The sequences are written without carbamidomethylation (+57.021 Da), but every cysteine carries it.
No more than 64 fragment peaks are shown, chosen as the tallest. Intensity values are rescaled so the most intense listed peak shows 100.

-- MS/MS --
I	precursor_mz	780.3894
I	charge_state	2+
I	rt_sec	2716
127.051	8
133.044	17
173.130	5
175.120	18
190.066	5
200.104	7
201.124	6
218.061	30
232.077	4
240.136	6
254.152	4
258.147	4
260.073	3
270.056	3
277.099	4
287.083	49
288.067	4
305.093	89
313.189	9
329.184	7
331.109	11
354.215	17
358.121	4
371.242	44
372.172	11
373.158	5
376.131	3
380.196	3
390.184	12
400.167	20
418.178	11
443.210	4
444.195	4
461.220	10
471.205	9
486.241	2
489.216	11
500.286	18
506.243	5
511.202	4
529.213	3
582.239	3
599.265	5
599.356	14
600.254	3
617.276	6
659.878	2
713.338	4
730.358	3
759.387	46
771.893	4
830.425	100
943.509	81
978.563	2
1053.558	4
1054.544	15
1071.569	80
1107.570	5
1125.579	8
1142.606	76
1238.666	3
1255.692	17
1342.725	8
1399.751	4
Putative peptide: CGSLAQLACVEPVR [99%]
Modifications: only the fixed ones; Calculated mass: 1558.7596 Da; Precursor error: +3.0 ppm; Cleavages seen: 12 of 13; Measured neutral mass: 1558.764 Da; Specificity: one end was not made by the enzyme; Residues the ladder does not order: P12-V13
Assignments:
133.044: a1
173.130: int. SL-CO
175.120: y1
190.066: a2
200.104: int. AQ
201.124: int. SL
218.061: b2
232.077: int. AC
240.136: int. GSL-H2O
258.147: int. GSL
277.099: a3
287.083: b3-H2O
305.093: b3
313.189: int. LAQ
329.184: int. GSLA
354.215: y3-NH3
371.242: y3
390.184: a4
400.167: b4-H2O
418.178: b4
461.220: a5
471.205: b5-H2O
489.216: b5
500.286: y4
599.265: b6-H2O
599.356: y5
600.254: b6-NH3
617.276: b6
713.338: b7-NH3
730.358: b7
759.387: y6
830.425: y7
943.509: y8
1053.558: y9-H2O
1054.544: y9-NH3
1071.569: y9
1125.579: y10-NH3
1142.606: y10
1238.666: y11-NH3
1255.692: y11
1342.725: y12
1399.751: y13

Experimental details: enzyme=trypsin. Fragmentation: HCD; instrument: Orbitrap Exploris 480.